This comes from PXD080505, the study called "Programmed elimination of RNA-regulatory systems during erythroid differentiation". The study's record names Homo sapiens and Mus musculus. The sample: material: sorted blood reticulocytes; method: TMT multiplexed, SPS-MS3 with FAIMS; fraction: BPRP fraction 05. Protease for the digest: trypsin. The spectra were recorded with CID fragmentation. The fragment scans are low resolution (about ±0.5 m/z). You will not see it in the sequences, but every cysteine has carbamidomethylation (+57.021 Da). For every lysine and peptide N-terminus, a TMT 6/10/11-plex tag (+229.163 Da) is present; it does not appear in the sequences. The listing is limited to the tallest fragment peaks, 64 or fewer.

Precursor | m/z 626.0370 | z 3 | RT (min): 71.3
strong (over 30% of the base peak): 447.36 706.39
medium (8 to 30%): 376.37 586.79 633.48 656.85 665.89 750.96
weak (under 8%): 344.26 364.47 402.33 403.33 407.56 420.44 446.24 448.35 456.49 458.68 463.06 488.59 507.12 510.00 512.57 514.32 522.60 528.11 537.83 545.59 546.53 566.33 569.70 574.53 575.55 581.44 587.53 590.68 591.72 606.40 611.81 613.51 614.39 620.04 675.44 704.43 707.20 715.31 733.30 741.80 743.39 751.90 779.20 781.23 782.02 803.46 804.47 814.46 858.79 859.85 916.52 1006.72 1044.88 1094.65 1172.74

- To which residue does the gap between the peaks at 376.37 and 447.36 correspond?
  The spacing of 70.99 matches alanine (A), whose residue mass is 71.04.

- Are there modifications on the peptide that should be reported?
  Yes, it has oxidation on M3.

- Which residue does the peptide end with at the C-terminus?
  Lysine, K.

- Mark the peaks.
  376.37 y1 | 447.36 y2 | 546.53 y3 | 633.48 y4 | 803.46 b5 | 916.52 b6 | 1044.88 b7 | 586.79 b8++ | 665.89 b10++ | 750.96 b12++ | 613.51 b9-H2O++ | 656.85 b10-H2O++ | 706.39 b11-H2O++ | 448.35 y2 isotope | 804.47 b5 isotope

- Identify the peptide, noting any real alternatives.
  - IIM(+15.99)EAIQQASVAK [firm, 99%]

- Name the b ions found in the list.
  b5, b6, b7, b8, b10 and b12.

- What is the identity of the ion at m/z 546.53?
  m/z 546.53 is identified as y3, representing the last 3 residues (VAK), charge 1+.

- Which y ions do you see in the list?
  y1, y2, y3 and y4.

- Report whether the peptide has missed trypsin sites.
  Zero.